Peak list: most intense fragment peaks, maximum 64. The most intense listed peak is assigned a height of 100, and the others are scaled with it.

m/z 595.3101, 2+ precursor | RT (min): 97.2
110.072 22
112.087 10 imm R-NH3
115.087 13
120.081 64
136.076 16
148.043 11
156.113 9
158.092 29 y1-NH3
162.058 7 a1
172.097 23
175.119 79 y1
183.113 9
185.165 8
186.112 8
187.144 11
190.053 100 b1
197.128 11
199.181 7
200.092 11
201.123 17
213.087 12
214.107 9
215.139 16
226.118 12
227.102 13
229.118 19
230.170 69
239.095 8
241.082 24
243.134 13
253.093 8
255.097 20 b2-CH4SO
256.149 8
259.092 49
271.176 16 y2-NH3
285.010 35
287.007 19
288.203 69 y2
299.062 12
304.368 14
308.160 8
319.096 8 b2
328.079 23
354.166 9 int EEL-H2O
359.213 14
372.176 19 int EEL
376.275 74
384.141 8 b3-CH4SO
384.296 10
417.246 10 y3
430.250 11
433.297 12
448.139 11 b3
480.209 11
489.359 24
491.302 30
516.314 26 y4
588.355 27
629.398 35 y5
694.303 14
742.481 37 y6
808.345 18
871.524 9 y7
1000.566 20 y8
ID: [Acetyl]-M[Oxidation]EELIVELR
Confidence in the match: high
Modifications: acetylation on the N-terminus and oxidation on M1 | Precursor error: -0.3 ppm | Order not fixed by the main ion series: none

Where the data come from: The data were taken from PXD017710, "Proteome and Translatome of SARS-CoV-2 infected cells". The sample was prepared from Homo sapiens. Peptides were produced with trypsin as the protease. The fragmentation method was HCD, and the measurements were made on Q Exactive HF.